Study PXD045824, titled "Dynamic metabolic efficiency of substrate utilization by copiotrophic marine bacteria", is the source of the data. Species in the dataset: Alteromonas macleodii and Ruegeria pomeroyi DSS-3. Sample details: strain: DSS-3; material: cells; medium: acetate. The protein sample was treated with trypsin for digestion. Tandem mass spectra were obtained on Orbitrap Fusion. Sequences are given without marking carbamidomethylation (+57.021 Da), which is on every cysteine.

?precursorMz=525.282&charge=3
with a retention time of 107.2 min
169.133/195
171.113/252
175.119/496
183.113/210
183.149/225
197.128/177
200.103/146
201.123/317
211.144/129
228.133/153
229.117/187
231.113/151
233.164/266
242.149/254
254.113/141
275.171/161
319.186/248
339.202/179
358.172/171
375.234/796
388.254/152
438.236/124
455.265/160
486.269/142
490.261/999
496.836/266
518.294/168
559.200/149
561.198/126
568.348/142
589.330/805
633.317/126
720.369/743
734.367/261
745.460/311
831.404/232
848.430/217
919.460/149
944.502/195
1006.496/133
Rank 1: LGAVNLSAQMVDSLR (prob. 99%)
Chemical formula: C66H116N20O22S
Cleavages seen: 11 of 14
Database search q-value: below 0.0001
Protein match: Flavin-dependent thymidylate synthase (thyX, Q5LTY7)
Fragment annotation: 171.113: b2 | 175.119: y1 | 183.113: internal-LS-H2O | 200.103: internal-AQ | 201.123: internal-LS | 228.133: internal-NL | 242.149: b3 | 375.234: y3 | 438.236: b5-NH3 | 455.265: b5 | 490.261: y4 | 568.348: b6 | 589.330: y5 | 720.369: y6 | 831.404: y7-NH3 | 848.430: y7 | 919.460: y8 | 1006.496: y9
Likely also present: LFPSSVPLTDELTR/3 at m/z 525.62, with 518.294: y4 | 633.317: y5 | 734.367: y6 | 944.502: y8